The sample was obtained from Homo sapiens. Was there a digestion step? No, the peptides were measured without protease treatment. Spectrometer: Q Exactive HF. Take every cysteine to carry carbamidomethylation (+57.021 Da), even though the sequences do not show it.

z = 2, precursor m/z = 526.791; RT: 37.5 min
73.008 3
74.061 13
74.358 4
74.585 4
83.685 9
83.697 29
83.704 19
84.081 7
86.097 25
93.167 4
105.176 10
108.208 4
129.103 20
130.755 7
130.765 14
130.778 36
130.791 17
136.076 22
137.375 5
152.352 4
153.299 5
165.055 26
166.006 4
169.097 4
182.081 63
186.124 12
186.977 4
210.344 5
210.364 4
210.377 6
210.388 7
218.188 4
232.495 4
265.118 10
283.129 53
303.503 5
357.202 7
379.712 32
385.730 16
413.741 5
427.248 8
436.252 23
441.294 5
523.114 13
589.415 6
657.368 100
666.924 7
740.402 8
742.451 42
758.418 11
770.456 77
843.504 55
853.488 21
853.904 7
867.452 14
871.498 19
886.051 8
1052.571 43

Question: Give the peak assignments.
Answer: 182.081 (y1), 283.129 (y2), 867.452 (y7), 186.124 (b2), 441.294 (b4), 657.368 (b6), 770.456 (b7), 385.730 (b7^2+), 871.498 (b8), 436.252 (b8^2+), 265.118 (y2-H2O), 169.097 (b2-NH3), 853.488 (b8-H2O), 427.248 (b8-H2O^2+), 843.504 (a8), 1052.571 (precursor), 74.061 (imm(T)), 84.081 (imm(K-NH3)), 86.097 (imm(L/I)), 136.076 (imm(Y))

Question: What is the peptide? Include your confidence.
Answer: GKVRTDITY [near certain]

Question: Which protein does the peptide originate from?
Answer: Small ribosomal subunit protein eS4, X isoform (RPS4X, P62701), residues 74 to 82.